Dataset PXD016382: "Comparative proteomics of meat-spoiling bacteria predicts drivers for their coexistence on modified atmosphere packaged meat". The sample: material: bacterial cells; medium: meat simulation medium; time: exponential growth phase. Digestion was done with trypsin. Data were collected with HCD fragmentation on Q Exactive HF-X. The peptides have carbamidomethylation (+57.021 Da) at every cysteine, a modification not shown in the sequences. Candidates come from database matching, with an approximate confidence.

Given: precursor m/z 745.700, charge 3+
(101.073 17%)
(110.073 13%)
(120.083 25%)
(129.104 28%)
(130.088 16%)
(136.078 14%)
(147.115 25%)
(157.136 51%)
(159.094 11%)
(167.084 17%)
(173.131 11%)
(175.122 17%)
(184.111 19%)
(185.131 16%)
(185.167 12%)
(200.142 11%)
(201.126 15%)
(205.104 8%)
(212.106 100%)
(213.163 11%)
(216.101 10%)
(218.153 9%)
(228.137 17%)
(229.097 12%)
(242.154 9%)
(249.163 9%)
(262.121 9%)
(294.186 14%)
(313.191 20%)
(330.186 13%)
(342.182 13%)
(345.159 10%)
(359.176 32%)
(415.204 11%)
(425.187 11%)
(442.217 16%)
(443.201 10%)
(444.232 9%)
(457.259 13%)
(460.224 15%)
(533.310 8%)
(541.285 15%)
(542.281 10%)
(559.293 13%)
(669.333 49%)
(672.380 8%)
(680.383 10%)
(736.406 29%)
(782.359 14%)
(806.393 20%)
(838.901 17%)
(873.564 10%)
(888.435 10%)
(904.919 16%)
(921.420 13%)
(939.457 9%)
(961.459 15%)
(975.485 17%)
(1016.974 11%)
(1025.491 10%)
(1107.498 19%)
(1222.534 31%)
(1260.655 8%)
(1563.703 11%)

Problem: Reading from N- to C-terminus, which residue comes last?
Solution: Lysine, symbol K.

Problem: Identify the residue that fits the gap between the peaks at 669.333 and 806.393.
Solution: Observed 137.060, residue mass 137.059, matched to histidine (H).

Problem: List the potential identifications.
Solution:
1. PNFTVINNIDWDHPDYFK: 99%

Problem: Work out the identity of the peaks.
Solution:
212.106: b2
669.333: y5
359.176: b3
1222.534: y9
129.104: y1-H2O
147.115: y1
120.083: immonium F
806.393: y6
184.111: a2
1107.498: y8
228.137: internal-IN
838.901: y13++
442.217: b4-H2O
130.088: y1-NH3
541.285: b5-H2O
460.224: b4
201.126: internal-TV
782.359: y12++
294.186: y2
136.078: immonium Y
559.293: b5
110.073: immonium H
921.420: y7
342.182: internal-INN
185.167: internal-VI-CO
229.097: internal-NN
213.163: internal-VI
159.094: immonium W
200.142: internal-IN-CO
173.131: internal-TV-CO
415.204: internal-IDW
1563.703: y12
443.201: b4-NH3
888.435: y14++
262.121: internal-NF
672.380: b6

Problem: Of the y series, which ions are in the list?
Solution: y1, y2, y5, y6, y7, y8, y9, y12, y13 and y14.

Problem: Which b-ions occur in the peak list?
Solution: b2, b3, b4, b5 and b6.